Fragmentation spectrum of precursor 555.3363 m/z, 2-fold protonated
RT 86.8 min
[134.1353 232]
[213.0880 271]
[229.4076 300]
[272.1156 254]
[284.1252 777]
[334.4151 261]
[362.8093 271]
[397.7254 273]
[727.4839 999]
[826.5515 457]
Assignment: DPAVNVLILR 0.90
PTMs: none
Elemental formula: C50H88N14O14
Calculated mass: 1108.6604 Da
Explained intensity: 61%
Cleavages seen: 3 of 9
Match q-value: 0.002
From protein: Pre-mRNA-splicing regulator female-lethal(2)D (LOC113505526, A0A7E5WU53)
Species: Trichoplusia ni
Ion assignments: 213.0880 (b2); 284.1252 (b3); 727.4839 (y6); 826.5515 (y7)

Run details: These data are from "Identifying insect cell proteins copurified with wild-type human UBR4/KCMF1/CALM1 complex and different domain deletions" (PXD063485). The specimen is from Trichoplusia ni. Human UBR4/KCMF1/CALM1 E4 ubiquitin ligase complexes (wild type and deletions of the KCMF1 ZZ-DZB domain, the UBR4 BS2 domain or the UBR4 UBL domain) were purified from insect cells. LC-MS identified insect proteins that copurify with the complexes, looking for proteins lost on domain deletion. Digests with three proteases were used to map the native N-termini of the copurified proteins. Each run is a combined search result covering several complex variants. Sample conditions: strain: High Five cells; material: purified recombinant human UBR4/KCMF1/CALM1 complex with copurified insect proteins; extract: HisTrap affinity and size-exclusion purification. The protease used was Asp-N. The mass spectrometer used was Orbitrap Exploris 480, with HCD as the fragmentation method.